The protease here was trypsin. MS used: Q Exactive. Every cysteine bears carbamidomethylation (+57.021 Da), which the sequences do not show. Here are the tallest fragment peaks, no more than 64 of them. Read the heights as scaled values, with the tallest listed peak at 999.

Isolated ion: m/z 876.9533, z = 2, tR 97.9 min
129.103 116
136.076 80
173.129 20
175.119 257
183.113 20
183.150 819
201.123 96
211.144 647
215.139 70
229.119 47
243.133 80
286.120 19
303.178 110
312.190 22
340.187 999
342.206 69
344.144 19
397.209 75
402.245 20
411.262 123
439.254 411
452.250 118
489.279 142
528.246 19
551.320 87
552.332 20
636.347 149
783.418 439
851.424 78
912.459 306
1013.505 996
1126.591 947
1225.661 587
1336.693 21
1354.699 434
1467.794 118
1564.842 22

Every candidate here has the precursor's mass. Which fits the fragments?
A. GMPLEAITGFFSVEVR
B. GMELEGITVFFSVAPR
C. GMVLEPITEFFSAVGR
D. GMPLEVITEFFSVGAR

D
Matched b and y ion counts: 7 for A, 2 for B, 9 for C and 15 for D.

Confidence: 99%
Assigned peaks: {"175.119": "y1 +R", "303.178": "y3 +GA", "402.245": "y4 +V", "489.279": "y5 +S", "636.347": "y6 +F", "783.418": "y7 +F", "912.459": "y8 +E", "1013.505": "y9 +T", "1126.591": "y10 +I", "1225.661": "y11 +V", "1354.699": "y12 +E", "1467.794": "y13 +L", "1564.842": "y14 +P", "286.120": "b3 +GMP", "528.246": "b5 +LE", "1336.693": "y12-H2O", "183.150": "int PL-CO", "201.123": "int EV-CO", "211.144": "int PL", "215.139": "int IT", "229.119": "int EV", "243.133": "int LE", "340.187": "int PLE", "439.254": "int PLEV"}